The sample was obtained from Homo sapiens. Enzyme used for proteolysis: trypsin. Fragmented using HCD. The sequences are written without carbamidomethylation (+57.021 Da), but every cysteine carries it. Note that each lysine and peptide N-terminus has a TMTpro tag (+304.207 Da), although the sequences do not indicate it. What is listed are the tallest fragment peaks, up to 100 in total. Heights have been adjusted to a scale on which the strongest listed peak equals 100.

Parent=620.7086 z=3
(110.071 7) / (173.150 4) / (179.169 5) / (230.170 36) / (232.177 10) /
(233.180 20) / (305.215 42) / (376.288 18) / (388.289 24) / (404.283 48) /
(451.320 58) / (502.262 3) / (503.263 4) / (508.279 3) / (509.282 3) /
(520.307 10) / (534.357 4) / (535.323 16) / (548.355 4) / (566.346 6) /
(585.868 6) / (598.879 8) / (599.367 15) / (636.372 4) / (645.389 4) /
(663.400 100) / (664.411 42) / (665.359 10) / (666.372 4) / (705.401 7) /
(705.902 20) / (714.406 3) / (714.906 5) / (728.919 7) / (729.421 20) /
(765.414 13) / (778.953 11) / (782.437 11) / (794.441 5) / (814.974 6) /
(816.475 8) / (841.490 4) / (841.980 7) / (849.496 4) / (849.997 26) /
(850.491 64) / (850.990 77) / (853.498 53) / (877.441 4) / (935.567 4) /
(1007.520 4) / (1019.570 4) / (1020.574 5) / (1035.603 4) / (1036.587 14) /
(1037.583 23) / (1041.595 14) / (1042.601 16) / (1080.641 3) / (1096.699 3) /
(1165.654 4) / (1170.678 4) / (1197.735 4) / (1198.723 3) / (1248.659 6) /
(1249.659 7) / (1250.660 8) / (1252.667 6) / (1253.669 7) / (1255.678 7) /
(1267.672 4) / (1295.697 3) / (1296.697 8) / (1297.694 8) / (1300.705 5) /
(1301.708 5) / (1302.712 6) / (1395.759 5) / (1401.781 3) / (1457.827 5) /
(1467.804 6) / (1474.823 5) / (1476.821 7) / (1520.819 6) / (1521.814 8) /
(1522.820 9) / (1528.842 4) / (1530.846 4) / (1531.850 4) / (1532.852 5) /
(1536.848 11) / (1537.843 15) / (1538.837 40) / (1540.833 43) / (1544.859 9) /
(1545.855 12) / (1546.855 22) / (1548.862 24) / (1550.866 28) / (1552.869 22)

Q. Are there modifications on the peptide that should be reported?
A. No.

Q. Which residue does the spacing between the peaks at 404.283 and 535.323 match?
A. Here the gap is 131.040, a match for methionine (M) with its residue mass of 131.040.

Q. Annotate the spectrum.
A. 451.32 y1, 566.35 y2, 663.40 y3, 548.36 y4++, 598.88 y5++, 728.92 y7++, 404.28 b1, 535.32 b2, 765.41 b4, 599.37 b5++, 705.40 b7++, 645.39 y3-H2O, 376.29 a1, 636.37 a3, 794.44 METK internal, 305.22 tag ion

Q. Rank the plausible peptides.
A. VMETKPDK - almost certain, 99%

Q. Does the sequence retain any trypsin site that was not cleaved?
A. None.

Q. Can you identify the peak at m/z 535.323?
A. m/z 535.323, ion b2, the first 2 residues (VM), charge 1+.

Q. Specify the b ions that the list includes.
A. b1, b2, b4, b5 and b7.